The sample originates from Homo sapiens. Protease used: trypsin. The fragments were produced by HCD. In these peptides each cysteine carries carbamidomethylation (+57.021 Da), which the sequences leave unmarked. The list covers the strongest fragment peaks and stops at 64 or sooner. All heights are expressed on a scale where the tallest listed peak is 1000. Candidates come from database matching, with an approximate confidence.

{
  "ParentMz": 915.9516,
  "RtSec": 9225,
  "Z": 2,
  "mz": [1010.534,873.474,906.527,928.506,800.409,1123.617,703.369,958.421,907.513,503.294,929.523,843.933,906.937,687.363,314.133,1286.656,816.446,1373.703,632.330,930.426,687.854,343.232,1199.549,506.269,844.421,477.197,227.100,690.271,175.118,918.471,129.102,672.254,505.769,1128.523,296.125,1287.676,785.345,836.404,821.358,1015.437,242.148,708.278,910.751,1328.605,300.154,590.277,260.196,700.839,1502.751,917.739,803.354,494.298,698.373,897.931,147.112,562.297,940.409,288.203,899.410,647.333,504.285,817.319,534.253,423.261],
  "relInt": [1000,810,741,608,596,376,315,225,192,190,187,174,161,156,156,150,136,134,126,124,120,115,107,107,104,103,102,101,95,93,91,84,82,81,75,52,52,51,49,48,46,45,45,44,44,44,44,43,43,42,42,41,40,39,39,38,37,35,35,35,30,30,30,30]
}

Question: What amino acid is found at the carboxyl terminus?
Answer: R = arginine.

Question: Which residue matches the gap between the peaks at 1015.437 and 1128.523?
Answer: Observed difference: 113.086. Matching residue: leucine or isoleucine (L/I). Residue mass: 113.084.

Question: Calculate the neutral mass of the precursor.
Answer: Multiplying (m/z − 1.00728) by 2 gives a neutral mass of 1829.889 Da.

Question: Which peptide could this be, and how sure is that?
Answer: GSSPESYIHGIAESQLR (confidence 0.99)

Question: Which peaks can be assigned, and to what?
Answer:
  175.118 y1
  227.100 PE internal
  242.148 QL internal
  288.203 y2
  296.125 SPE-H2O internal
  314.133 SPE internal
  477.197 PESY internal
  503.294 y4
  505.769 y9++
  590.277 PESYI internal
  632.330 y5
  687.363 y12++
  690.271 b7-H2O
  703.369 y6
  708.278 b7
  800.409 y14++
  803.354 b8-H2O
  816.446 y7
  821.358 b8
  843.933 y15++
  873.474 y8
  906.937 precursor-H2O++
  930.426 a9
  940.409 b9-H2O
  958.421 b9
  1010.534 y9
  1015.437 b10
  1123.617 y10
  1128.523 b11
  1199.549 b12
  1286.656 y11
  1328.605 b13
  1373.703 y12
  1502.751 y13

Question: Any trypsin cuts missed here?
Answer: It has none.

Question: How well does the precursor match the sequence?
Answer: The error is -1.2 ppm relative to the theoretical m/z of 915.9527.

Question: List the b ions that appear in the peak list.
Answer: b7, b8, b9, b10, b11, b12 and b13.

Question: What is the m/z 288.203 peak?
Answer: m/z 288.203 is y2: the last 2 residues (LR), charge 1+.